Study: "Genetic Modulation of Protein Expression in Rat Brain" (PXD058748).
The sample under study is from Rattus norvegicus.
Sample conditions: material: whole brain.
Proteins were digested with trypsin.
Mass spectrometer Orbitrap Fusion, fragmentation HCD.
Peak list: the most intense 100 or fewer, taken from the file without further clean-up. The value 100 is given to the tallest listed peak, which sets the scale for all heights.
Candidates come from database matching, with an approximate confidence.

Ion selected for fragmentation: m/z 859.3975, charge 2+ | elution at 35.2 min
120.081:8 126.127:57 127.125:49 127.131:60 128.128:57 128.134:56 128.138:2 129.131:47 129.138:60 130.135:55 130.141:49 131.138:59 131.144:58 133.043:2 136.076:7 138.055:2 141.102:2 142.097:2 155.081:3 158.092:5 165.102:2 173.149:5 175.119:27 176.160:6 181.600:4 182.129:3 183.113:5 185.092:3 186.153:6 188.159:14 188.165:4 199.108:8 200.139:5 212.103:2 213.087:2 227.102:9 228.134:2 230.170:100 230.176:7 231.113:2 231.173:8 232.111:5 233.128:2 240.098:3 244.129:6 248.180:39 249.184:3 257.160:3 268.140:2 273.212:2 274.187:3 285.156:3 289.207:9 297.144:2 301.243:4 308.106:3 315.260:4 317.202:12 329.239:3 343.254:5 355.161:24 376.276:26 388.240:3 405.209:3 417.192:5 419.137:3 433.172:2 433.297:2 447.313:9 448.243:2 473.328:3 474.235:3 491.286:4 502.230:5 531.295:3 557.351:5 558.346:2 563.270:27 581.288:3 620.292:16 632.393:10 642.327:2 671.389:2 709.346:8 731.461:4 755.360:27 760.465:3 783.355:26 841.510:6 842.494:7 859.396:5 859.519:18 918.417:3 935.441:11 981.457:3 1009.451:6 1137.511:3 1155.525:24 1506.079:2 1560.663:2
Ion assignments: 175.119 (y1) | 274.187 (y2) | 581.288 (y4) | 709.346 (y5) | 935.441 (y7) | 1155.525 (y9) | 317.202 (b1) | 448.243 (b2) | 563.270 (b3) | 620.292 (b4) | 783.355 (b5) | 1009.451 (b7) | 1137.511 (b8) | 158.092 (y1-NH3) | 257.160 (y2-NH3) | 417.192 (y3-NH3) | 918.417 (y7-NH3) | 289.207 (a1) | 755.360 (a5) | 981.457 (a7) | 859.396 (p++) | 355.161 (int. PEQ) | 433.172 (int. DGYP) | 502.230 (int. PEQF) | 120.081 (immonium F) | 133.043 (immonium C(cam)) | 136.076 (immonium Y) | 230.170 (tag ion) | 126.127 (tag reporter) | 127.125 (tag reporter) | 127.131 (tag reporter) | 128.128 (tag reporter) | 128.134 (tag reporter) | 128.138 (tag reporter) | 129.131 (tag reporter) | 129.138 (tag reporter) | 130.135 (tag reporter) | 130.141 (tag reporter) | 131.138 (tag reporter) | 131.144 (tag reporter) | 231.173 (tag ion isotope)
Putative peptide: (+229.16)-SMDGYPEQFC(+57.02)VR (prob. 99%)
Error: +0.1 ppm
Explained intensity: 76%
Bonds covered: 9 of 11
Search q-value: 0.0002
Observed mass: 1716.780 Da